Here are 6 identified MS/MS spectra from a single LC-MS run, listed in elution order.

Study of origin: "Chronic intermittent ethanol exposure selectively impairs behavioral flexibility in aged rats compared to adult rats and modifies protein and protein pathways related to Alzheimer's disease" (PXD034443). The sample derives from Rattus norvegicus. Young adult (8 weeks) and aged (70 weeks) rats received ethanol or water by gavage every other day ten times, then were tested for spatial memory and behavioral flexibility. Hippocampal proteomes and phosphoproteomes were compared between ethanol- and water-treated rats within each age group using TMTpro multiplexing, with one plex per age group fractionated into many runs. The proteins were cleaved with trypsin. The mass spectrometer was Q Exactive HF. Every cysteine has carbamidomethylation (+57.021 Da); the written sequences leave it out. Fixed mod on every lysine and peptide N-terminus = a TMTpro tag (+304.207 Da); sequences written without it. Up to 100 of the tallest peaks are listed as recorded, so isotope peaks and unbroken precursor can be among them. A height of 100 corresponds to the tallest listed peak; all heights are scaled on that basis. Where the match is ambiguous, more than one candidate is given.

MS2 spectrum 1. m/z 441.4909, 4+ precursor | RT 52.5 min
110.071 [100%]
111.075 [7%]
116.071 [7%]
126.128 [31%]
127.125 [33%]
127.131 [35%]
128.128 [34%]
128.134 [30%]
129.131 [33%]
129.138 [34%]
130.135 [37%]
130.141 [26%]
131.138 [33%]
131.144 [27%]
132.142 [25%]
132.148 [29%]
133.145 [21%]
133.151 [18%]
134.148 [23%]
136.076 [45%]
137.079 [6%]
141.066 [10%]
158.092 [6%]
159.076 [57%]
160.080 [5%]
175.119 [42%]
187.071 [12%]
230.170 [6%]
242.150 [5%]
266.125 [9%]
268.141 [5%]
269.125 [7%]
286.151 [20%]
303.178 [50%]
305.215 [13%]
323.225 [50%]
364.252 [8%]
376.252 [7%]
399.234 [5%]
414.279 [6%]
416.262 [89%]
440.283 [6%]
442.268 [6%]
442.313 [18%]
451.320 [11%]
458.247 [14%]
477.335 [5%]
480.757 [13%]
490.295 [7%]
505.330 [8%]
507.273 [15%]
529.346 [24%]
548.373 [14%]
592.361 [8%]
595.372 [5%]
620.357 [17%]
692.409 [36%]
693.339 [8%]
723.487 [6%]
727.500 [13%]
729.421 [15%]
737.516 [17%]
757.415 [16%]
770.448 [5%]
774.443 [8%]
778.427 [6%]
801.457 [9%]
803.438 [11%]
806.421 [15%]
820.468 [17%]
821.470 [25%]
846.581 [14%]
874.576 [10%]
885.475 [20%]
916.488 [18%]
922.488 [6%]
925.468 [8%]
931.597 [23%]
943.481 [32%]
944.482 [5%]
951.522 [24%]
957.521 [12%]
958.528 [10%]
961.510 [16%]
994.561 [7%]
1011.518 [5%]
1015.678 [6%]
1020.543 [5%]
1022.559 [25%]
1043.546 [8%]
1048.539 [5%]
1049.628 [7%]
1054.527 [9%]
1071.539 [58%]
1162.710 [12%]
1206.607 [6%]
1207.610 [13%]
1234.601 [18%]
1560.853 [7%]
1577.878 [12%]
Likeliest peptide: DADSIHQYLLQR
Estimated probability: 98%
From protein: Aminopeptidase (Npepps, F1M9V7) | Protein positions: 902-913 | Taxon: Rattus norvegicus | Neutral mass: 1761.934 Da | Order not shown by the fragments: D1-S4
Matched peaks:
- y1, 175.119
- y2, 303.178
- y3, 416.262
- y4, 529.346
- y5, 692.409
- y6, 820.468
- y7, 957.521
- b4, 693.339
- b5, 806.421
- b6, 943.481
- b7, 1071.539
- b8, 1234.601
- y1-NH3, 158.092
- y2-NH3, 286.151
- y3-NH3, 399.234
- y6-NH3, 803.438
- b6-H2O, 925.468
- a5, 778.427
- a7, 1043.546
- a8, 1206.607
- int AD-CO, 159.076
- int AD, 187.071
- int LQ, 242.150
- int HQ, 266.125
- H immonium, 110.071
- Y immonium, 136.076
- whole tag, 305.215
- reporter ion, 126.128
- reporter ion, 127.125
- reporter ion, 127.131
- reporter ion, 128.128
- reporter ion, 128.134
- reporter ion, 129.131
- reporter ion, 129.138
- reporter ion, 130.135
- reporter ion, 130.141
- reporter ion, 131.138
- reporter ion, 131.144
- reporter ion, 132.142
- reporter ion, 132.148
- reporter ion, 133.145
- reporter ion, 133.151
- reporter ion, 134.148
- H immonium M+1, 111.075
- Y immonium M+1, 137.079
- int AD-CO M+1, 160.080
- b6 M+1, 944.482
- y7 M+1, 958.528

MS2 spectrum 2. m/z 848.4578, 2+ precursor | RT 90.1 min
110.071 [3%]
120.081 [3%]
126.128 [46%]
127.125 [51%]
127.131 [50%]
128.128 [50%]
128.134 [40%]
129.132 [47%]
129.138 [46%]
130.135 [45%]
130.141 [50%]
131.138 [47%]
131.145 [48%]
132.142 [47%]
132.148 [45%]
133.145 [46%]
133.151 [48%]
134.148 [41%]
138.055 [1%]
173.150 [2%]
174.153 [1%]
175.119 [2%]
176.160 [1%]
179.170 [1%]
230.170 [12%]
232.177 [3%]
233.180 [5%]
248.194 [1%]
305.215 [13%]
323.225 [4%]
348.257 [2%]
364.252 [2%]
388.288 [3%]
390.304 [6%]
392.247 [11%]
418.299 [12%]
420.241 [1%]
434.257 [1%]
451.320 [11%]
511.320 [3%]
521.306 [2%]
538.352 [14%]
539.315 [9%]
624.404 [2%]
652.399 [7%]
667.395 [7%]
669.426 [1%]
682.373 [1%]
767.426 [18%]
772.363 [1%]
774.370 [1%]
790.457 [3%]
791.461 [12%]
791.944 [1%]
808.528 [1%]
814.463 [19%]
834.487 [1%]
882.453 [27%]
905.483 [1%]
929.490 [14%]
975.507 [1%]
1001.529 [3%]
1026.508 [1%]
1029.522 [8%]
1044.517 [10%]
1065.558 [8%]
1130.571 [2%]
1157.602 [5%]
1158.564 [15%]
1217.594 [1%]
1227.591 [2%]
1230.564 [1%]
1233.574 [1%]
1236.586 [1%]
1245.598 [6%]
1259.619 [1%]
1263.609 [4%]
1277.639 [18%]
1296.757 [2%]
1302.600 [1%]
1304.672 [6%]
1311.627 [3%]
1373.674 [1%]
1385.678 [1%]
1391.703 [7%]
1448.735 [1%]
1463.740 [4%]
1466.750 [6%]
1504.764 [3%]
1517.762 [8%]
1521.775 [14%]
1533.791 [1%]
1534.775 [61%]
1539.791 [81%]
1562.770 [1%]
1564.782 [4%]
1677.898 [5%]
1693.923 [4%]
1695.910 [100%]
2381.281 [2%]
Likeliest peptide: SFLDDFESK
Estimated probability: 99%
Neutral mass: 1694.901 Da | Order not shown by the fragments: none
Matched peaks:
- y1, 451.320
- y2, 538.352
- y3, 667.395
- y4, 814.463
- y5, 929.490
- y6, 1044.517
- y7, 1157.602
- y8, 1304.672
- b1, 392.247
- b2, 539.315
- b3, 652.399
- b4, 767.426
- b5, 882.453
- b6, 1029.522
- b7, 1158.564
- b8, 1245.598
- y6-H2O, 1026.508
- b2-H2O, 521.306
- b8-H2O, 1227.591
- a1, 364.252
- a2, 511.320
- a3, 624.404
- a6, 1001.529
- a7, 1130.571
- a8, 1217.594
- prec, 1695.910
- F immonium, 120.081
- whole tag, 305.215
- reporter ion, 126.128
- reporter ion, 127.125
- reporter ion, 127.131
- reporter ion, 128.128
- reporter ion, 128.134
- reporter ion, 129.132
- reporter ion, 129.138
- reporter ion, 130.135
- reporter ion, 130.141
- reporter ion, 131.138
- reporter ion, 131.145
- reporter ion, 132.142
- reporter ion, 132.148
- reporter ion, 133.145
- reporter ion, 133.151
- reporter ion, 134.148

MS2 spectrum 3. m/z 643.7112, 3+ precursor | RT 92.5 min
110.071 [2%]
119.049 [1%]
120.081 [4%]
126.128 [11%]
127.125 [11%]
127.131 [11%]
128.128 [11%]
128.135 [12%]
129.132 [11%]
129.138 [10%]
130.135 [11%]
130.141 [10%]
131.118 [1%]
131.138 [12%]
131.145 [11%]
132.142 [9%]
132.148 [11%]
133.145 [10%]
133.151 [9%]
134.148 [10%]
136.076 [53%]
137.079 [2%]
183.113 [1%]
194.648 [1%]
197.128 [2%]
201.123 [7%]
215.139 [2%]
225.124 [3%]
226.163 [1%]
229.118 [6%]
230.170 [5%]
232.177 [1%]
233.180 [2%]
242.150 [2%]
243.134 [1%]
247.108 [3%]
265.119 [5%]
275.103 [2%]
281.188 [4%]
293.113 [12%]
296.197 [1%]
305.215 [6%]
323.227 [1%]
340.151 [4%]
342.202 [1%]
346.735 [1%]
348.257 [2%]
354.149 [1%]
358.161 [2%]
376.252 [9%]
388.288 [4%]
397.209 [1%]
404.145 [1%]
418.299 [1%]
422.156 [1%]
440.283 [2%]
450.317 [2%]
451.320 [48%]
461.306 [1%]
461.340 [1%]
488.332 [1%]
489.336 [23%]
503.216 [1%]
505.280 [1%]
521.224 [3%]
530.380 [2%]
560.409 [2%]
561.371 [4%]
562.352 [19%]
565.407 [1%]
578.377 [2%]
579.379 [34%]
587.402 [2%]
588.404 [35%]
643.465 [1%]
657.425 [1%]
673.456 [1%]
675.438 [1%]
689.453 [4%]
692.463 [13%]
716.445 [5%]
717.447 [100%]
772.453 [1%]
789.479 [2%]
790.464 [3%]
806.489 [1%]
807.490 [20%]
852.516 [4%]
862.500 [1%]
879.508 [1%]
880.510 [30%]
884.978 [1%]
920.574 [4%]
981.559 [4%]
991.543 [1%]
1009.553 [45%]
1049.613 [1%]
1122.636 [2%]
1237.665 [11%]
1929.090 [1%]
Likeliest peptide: ALVEYEIDLQK
Estimated probability: 99%
From protein: Poly [ADP-ribose] polymerase 1 (Parp1, P27008) | Protein positions: 685-695 | Taxon: Rattus norvegicus | Neutral mass: 1928.112 Da | Order not shown by the fragments: none
Matched peaks:
- y1, 451.320
- y1^2+, 226.163
- y2, 579.379
- y3, 692.463
- y3^2+, 346.735
- y4, 807.490
- y5, 920.574
- y6, 1049.613
- b1, 376.252
- b2, 489.336
- b3, 588.404
- b4, 717.447
- b5, 880.510
- b6, 1009.553
- b7, 1122.636
- b8, 1237.665
- y2-H2O, 561.371
- y2-NH3, 562.352
- y3-NH3, 675.438
- y4-H2O, 789.479
- y4-NH3, 790.464
- b5-H2O, 862.500
- b6-H2O, 991.543
- a1, 348.257
- a2, 461.340
- a3, 560.409
- a4, 689.453
- a5, 852.516
- a6, 981.559
- int VE-CO, 201.123
- int EI-CO, 215.139
- int EI-H2O, 225.124
- int VE, 229.118
- int LQ, 242.150
- int EI, 243.134
- int EY-CO, 265.119
- int EY-H2O, 275.103
- int EY, 293.113
- int EID-H2O, 340.151
- int LVE, 342.202
- int EID, 358.161
- int EYE-H2O, 404.145
- int EYE, 422.156
- int VEYE, 521.224
- Y immonium, 136.076
- whole tag, 305.215
- reporter ion, 126.128
- reporter ion, 127.125
- reporter ion, 127.131
- reporter ion, 128.128
- reporter ion, 128.135
- reporter ion, 129.132
- reporter ion, 129.138
- reporter ion, 130.135
- reporter ion, 130.141
- reporter ion, 131.138
- reporter ion, 131.145
- reporter ion, 132.142
- reporter ion, 132.148
- reporter ion, 133.145
- reporter ion, 133.151
- reporter ion, 134.148
- Y immonium M+1, 137.079

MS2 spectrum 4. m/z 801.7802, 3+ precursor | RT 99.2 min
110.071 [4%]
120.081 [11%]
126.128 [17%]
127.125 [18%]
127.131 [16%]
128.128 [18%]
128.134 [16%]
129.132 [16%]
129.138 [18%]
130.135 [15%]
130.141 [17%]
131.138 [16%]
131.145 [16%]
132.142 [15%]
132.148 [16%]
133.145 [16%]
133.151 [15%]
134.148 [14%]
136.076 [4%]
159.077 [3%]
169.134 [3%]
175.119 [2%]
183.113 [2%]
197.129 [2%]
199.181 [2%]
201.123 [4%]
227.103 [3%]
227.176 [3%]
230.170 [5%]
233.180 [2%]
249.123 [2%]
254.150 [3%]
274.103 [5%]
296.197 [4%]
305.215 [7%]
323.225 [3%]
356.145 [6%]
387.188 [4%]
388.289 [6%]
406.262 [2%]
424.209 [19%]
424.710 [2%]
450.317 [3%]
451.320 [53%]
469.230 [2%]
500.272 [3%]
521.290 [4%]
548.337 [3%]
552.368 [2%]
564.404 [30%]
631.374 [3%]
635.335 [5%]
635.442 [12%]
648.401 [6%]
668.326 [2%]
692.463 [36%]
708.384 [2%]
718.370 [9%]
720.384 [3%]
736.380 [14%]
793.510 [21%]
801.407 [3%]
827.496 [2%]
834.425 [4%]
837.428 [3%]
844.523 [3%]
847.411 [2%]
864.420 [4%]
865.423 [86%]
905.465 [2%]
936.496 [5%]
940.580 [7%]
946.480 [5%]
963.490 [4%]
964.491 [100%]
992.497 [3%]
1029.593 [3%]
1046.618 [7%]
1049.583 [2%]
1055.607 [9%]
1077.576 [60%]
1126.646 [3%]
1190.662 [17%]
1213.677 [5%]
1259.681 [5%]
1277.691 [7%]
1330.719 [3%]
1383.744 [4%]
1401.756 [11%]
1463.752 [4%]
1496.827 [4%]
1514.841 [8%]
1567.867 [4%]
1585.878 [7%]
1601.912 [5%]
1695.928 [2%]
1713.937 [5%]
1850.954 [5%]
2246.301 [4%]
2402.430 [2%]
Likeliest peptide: TDNTEVLLSADFTGAIK
Estimated probability: 99%
From protein: WD repeat-containing protein 44 (Wdr44, A0A0G2K7S6) | Protein positions: 893-909 | Taxon: Rattus norvegicus | Neutral mass: 2402.319 Da | Order not shown by the fragments: none
Matched peaks:
- y1, 451.320
- y2, 564.404
- y3, 635.442
- y4, 692.463
- y5, 793.510
- y6, 940.580
- y7, 1055.607
- y8, 1126.646
- y9, 1213.677
- b1, 406.262
- b2, 521.290
- b3, 635.335
- b4, 736.380
- b5, 865.423
- b6, 964.491
- b7, 1077.576
- b8, 1190.662
- b9, 1277.691
- b11, 1463.752
- b4-H2O, 718.370
- b5-H2O, 847.411
- b6-H2O, 946.480
- b9-H2O, 1259.681
- b10-H2O, 1330.719
- a4, 708.384
- a5, 837.428
- a6, 936.496
- a7, 1049.583
- int SA, 159.077
- int LS-H2O, 183.113
- int LL-CO, 199.181
- int LS, 201.123
- int LL, 227.176
- int FT, 249.123
- int SAD, 274.103
- int LSAD, 387.188
- F immonium, 120.081
- whole tag, 305.215
- reporter ion, 126.128
- reporter ion, 127.125
- reporter ion, 127.131
- reporter ion, 128.128
- reporter ion, 128.134
- reporter ion, 129.132
- reporter ion, 129.138
- reporter ion, 130.135
- reporter ion, 130.141
- reporter ion, 131.138
- reporter ion, 131.145
- reporter ion, 132.142
- reporter ion, 132.148
- reporter ion, 133.145
- reporter ion, 133.151
- reporter ion, 134.148

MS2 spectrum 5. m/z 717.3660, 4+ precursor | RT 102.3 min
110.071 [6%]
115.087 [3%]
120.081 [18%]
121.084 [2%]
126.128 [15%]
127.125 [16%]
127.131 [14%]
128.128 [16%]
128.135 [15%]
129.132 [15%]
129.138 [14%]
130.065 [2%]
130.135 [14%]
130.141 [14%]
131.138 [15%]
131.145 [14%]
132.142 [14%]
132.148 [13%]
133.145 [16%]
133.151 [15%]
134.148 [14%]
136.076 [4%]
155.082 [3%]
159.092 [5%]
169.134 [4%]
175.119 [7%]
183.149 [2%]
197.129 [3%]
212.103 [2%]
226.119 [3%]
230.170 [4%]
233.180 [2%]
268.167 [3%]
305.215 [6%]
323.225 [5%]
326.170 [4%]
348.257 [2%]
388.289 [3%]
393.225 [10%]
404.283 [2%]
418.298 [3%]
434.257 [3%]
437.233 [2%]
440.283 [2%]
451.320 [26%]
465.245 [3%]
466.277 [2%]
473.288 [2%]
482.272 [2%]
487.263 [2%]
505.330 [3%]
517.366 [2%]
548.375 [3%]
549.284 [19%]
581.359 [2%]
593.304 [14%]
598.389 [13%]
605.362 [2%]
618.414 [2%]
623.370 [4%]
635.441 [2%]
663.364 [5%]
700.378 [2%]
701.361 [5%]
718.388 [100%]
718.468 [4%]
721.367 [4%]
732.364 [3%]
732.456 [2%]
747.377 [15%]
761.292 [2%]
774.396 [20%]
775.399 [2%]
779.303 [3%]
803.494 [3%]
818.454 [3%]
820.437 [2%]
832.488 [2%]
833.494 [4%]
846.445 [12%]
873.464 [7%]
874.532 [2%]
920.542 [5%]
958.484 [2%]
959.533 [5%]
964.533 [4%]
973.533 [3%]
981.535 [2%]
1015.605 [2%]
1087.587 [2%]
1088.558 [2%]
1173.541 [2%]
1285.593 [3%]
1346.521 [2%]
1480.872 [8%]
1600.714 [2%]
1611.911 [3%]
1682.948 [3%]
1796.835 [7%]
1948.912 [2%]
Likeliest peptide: EDPQVVDATENSNSIMSFFK
Estimated probability: 90%
From protein: Breast carcinoma-amplified sequence 1 homolog (Bcas1, Q3ZB98) | Protein positions: 273-292 | Taxon: Rattus norvegicus | Neutral mass: 2865.435 Da | Order not shown by the fragments: P3-Q4, V6-I15, S17-F18
Matched peaks:
- y1, 451.320
- y2, 598.389
- y4, 832.488
- y5^2+, 482.272
- b1, 434.257
- b2, 549.284
- b4, 774.396
- b5, 873.464
- y2-NH3, 581.359
- F immonium, 120.081
- whole tag, 305.215
- reporter ion, 126.128
- reporter ion, 127.125
- reporter ion, 127.131
- reporter ion, 128.128
- reporter ion, 128.135
- reporter ion, 129.132
- reporter ion, 129.138
- reporter ion, 130.135
- reporter ion, 130.141
- reporter ion, 131.138
- reporter ion, 131.145
- reporter ion, 132.142
- reporter ion, 132.148
- reporter ion, 133.145
- reporter ion, 133.151
- reporter ion, 134.148
- F immonium M+1, 121.084
- b4 M+1, 775.399

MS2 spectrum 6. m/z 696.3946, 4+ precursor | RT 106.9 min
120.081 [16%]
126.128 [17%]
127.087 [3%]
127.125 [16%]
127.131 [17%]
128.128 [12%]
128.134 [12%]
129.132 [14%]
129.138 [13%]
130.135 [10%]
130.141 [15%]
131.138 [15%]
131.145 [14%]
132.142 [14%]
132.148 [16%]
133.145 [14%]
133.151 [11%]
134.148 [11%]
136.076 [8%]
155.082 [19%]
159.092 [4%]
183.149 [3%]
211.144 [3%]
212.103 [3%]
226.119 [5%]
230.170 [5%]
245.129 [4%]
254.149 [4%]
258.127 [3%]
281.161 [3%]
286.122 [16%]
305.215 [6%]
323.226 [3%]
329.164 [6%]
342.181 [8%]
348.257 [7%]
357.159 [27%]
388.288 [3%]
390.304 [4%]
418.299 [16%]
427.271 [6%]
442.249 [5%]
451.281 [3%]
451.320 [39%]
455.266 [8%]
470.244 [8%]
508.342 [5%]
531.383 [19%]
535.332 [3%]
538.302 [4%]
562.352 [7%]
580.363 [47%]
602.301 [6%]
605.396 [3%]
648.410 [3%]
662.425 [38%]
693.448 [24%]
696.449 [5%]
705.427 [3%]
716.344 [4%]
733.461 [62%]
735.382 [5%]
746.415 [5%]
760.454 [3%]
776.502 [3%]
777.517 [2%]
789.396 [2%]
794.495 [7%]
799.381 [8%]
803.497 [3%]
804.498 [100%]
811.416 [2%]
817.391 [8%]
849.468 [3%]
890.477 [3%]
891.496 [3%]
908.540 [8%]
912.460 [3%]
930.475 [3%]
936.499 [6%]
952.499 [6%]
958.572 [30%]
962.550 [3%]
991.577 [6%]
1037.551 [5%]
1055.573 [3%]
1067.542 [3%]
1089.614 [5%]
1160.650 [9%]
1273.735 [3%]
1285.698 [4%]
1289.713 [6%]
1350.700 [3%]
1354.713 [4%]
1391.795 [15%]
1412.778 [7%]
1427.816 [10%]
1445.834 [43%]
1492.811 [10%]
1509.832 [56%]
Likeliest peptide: ILMAAPGMAIPPFIM[+15.9949]NTLEK
Estimated probability: 99%
From protein: Sideroflexin-1 (Sfxn1, Q63965) | Protein positions: 234-253 | Taxon: Rattus norvegicus | Neutral mass: 2781.549 Da | Order not shown by the fragments: P6-G7, P12-I14
Matched peaks:
- y1, 451.320
- y2, 580.363
- y3, 693.448
- y4, 794.495
- y5, 908.540
- y6, 1055.573
- y9, 1412.778
- y10, 1509.832
- b1, 418.299
- b2, 531.383
- b3, 662.425
- b4, 733.461
- b5, 804.498
- b7, 958.572
- b8, 1089.614
- b9, 1160.650
- b10, 1273.735
- y2-H2O, 562.352
- y6-CH4SO, 991.577
- y10-CH4SO, 1445.834
- y10-NH3, 1492.811
- y10-H2O^2+, 746.415
- a1, 390.304
- a5, 776.502
- int PG-CO, 127.087
- int PG, 155.082
- int IP-CO, 183.149
- int IP, 211.144
- int APG, 226.119
- int PF, 245.129
- int PGM, 286.122
- int PPF, 342.181
- int APGM, 357.159
- int IPPF, 455.266
- int PGMAI, 470.244
- int PPFIM[+15.9949], 602.301
- int PPFIM[+15.9949]N, 716.344
- F immonium, 120.081
- whole tag, 305.215
- reporter ion, 126.128
- reporter ion, 127.125
- reporter ion, 127.131
- reporter ion, 128.128
- reporter ion, 128.134
- reporter ion, 129.132
- reporter ion, 129.138
- reporter ion, 130.135
- reporter ion, 130.141
- reporter ion, 131.138
- reporter ion, 131.145
- reporter ion, 132.142
- reporter ion, 132.148
- reporter ion, 133.145
- reporter ion, 133.151
- reporter ion, 134.148